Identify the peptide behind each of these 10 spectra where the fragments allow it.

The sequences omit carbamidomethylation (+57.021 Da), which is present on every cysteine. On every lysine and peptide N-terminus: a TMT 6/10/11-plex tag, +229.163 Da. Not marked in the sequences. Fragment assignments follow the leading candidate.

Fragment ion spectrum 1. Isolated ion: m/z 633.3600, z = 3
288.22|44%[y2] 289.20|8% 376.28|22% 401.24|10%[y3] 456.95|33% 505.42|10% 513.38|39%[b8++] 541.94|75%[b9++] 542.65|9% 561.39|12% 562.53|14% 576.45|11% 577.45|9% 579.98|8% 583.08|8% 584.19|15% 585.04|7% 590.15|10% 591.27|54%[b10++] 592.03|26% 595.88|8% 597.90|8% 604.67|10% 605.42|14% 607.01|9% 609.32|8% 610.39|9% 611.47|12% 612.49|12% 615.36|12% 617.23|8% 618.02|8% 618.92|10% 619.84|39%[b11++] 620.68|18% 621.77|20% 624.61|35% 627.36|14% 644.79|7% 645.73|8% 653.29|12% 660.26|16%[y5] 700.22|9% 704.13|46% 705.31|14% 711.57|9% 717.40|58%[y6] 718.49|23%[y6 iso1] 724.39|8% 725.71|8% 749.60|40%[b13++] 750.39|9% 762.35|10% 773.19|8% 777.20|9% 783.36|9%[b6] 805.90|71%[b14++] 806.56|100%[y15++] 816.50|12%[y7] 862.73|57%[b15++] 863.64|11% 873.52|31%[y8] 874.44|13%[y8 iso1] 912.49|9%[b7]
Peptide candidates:
1. GPSLAQELGVGCVLIR - secure, 99%

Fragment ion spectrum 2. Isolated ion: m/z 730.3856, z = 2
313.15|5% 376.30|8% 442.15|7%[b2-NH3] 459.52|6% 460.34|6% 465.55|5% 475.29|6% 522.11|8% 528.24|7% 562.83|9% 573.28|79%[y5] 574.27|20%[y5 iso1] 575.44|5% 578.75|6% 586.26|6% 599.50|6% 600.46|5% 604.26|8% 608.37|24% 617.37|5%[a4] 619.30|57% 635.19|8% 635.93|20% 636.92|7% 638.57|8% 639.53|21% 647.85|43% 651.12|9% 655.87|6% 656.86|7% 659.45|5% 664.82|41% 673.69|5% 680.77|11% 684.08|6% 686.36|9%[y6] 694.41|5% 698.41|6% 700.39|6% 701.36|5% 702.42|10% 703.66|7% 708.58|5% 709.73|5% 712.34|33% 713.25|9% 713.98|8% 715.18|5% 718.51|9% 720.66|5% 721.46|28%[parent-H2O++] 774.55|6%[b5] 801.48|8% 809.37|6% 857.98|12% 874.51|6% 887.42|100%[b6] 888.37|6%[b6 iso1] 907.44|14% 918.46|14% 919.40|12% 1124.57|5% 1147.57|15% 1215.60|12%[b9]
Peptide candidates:
1. TQADELPACLL - uncertain, 60%
2. none of these - uncertain, 40%

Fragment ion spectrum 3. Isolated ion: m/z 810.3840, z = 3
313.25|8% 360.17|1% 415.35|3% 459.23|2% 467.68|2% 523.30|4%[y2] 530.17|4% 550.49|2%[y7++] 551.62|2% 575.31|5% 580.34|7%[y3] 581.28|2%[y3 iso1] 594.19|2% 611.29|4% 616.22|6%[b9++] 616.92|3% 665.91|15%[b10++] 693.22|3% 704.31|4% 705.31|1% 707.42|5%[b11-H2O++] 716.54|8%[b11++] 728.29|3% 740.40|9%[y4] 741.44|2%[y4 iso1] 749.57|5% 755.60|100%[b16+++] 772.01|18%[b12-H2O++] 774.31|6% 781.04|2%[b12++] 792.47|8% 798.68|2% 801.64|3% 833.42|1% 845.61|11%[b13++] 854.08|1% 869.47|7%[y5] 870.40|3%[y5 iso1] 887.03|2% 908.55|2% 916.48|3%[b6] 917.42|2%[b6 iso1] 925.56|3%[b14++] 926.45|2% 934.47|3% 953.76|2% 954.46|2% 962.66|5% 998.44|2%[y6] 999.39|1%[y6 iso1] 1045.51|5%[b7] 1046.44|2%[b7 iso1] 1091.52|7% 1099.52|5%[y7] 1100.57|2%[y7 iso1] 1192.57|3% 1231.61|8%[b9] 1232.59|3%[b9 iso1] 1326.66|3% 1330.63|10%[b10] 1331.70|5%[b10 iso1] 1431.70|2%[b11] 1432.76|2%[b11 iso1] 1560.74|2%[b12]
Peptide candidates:
1. DIDDDLEGEVTEECGKF - probable, 90%

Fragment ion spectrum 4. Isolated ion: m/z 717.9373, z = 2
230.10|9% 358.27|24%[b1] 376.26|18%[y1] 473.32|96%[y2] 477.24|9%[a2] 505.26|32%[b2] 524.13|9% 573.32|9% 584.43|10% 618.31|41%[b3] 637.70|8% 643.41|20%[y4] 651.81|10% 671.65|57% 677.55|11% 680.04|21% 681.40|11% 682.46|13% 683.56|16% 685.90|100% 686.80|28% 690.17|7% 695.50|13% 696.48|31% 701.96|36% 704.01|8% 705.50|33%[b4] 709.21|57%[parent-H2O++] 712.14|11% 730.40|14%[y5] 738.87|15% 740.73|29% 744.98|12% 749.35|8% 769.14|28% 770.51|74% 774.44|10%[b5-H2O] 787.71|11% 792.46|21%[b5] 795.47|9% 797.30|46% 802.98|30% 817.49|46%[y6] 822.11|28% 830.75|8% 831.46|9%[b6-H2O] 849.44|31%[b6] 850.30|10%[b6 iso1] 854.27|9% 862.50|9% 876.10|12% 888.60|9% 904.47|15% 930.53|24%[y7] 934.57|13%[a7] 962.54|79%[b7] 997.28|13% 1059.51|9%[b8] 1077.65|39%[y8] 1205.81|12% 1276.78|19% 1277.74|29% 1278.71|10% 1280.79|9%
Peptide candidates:
1. QFISSGLPK - secure, 99%

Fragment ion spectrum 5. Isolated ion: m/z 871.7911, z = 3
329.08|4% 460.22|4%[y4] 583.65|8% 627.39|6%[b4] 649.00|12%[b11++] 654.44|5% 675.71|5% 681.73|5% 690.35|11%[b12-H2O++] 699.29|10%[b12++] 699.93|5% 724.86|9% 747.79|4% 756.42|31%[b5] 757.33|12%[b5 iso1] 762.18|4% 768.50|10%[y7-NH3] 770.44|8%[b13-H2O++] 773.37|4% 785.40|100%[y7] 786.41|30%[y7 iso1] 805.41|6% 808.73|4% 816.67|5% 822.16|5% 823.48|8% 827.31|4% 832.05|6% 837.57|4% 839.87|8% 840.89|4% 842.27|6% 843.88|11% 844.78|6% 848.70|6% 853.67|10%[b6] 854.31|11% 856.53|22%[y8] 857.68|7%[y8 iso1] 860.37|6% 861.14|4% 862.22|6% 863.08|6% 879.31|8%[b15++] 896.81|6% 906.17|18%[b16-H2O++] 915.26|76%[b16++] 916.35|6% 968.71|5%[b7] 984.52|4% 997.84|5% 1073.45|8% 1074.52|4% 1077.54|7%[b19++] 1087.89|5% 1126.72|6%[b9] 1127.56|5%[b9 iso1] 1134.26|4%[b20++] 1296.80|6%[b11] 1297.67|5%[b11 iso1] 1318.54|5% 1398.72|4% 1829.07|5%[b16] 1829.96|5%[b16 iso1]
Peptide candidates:
1. ALNVEPDGTGLTCSLAPN[+0.9840]ILSQL - probable, 85%
2. none of these - outside chance, 15%

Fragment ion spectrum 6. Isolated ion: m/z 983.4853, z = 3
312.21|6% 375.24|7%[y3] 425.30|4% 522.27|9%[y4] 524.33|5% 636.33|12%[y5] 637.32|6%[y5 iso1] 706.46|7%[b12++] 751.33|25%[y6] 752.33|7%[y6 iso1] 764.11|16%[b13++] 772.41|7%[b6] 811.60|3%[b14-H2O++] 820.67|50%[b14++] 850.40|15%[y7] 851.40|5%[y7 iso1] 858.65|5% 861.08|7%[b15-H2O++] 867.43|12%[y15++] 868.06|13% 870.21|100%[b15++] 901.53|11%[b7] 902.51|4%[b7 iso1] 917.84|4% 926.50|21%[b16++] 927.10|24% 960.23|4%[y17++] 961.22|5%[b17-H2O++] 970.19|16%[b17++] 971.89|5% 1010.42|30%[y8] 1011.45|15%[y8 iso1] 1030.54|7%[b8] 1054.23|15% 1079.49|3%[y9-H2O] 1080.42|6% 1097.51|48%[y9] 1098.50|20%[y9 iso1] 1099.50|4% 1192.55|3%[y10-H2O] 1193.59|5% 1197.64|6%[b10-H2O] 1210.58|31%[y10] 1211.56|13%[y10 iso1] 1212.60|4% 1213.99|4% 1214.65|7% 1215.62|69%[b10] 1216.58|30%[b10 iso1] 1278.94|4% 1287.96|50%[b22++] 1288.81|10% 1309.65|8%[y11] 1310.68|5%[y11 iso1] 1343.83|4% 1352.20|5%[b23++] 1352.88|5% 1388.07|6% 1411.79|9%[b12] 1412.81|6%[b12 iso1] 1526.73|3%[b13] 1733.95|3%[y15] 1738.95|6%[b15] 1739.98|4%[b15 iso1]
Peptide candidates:
1. ISN[+0.9840]GGLEEGQPVDLVLSCVDNFEAR - favoured, 70%
2. LSN[+0.9840]GGLEEGQPVDLVLSCVDNFEAR - outside chance, 25%
I/L variants: identical fragment masses.

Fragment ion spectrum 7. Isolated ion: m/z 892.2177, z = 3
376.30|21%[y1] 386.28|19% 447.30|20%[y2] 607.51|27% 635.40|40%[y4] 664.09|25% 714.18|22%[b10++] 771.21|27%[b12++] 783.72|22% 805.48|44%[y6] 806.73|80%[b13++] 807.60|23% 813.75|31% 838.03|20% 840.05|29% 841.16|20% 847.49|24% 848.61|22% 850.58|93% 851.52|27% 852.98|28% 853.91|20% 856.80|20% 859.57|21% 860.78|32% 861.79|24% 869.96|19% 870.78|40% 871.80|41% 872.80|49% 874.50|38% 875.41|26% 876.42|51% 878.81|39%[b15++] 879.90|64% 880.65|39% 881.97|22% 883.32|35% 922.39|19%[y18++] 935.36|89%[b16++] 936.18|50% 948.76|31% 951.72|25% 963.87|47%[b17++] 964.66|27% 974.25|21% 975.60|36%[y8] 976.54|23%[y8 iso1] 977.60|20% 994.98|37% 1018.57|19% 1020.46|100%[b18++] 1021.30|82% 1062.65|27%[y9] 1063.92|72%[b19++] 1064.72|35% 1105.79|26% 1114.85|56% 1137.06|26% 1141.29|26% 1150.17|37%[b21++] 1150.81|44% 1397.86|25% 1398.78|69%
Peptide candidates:
1. SVKGLVAVITGGASGLGLSTAK as its M+1 isotope - secure, 99%

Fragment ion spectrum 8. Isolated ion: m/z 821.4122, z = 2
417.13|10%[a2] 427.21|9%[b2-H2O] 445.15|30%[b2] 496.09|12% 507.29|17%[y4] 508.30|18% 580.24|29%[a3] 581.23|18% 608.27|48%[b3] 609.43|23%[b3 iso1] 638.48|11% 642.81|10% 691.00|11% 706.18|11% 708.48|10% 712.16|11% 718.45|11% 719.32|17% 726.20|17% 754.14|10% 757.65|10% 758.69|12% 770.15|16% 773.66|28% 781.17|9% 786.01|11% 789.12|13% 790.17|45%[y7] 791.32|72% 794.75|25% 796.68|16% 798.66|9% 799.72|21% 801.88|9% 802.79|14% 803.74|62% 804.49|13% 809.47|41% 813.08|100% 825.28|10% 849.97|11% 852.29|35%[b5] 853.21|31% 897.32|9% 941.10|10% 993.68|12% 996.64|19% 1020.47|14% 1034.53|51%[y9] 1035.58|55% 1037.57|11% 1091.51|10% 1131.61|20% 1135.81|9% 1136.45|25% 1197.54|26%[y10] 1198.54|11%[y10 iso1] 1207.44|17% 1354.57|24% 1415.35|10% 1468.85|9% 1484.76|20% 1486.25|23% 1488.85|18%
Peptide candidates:
1. TNYPFPGEAFNR - uncertain, 45%
2. none of these - uncertain, 55%

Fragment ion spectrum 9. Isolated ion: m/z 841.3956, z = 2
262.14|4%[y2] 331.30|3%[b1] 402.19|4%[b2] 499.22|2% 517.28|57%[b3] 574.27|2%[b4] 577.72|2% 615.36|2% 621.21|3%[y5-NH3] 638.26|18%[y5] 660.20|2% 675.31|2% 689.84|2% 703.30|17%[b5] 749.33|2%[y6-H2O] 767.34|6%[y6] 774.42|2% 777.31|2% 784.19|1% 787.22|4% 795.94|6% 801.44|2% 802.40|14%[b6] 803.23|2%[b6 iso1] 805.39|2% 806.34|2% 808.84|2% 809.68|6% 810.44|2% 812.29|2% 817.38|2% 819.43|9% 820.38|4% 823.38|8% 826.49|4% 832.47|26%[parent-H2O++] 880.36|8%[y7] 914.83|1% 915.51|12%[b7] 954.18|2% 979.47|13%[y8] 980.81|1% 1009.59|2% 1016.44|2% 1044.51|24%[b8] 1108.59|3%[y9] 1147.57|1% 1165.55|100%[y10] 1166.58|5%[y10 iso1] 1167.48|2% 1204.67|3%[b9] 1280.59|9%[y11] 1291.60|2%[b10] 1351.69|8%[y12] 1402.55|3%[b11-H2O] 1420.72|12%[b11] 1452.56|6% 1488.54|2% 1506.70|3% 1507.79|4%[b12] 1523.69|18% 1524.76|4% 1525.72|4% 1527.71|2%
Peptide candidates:
1. TADGEVLECSESR - secure, 99%

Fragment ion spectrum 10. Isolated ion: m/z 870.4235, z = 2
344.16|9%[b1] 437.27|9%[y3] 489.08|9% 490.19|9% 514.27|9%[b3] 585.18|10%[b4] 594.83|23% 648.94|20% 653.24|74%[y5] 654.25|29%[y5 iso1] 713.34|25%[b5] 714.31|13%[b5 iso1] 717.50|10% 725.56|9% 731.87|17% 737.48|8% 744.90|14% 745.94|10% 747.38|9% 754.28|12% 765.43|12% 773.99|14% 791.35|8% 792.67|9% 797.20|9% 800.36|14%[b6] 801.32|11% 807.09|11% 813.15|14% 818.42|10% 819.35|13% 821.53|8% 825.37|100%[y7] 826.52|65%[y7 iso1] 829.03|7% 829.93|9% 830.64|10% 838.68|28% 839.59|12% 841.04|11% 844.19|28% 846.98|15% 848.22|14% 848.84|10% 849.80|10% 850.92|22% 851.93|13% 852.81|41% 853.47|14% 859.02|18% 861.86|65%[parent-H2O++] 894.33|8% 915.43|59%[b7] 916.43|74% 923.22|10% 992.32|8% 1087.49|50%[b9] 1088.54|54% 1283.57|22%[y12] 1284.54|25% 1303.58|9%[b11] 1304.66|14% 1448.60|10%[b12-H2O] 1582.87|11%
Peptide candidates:
1. NIGAQSN[+0.9840]GDSEYVR - secure, 99%

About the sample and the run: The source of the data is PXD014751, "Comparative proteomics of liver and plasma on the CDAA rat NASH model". The sample analysed here came from Rattus norvegicus. Experimental condition: strain: Han Wistar (RjHan:WI); time: 12 weeks on diet; diet: CDAA and CSAA animals mixed in one TMT plex. Cleaved with trypsin. Fragmentation: CID; instrument: Orbitrap Fusion Lumos. MS2 resolution: low (0.5 m/z tolerance).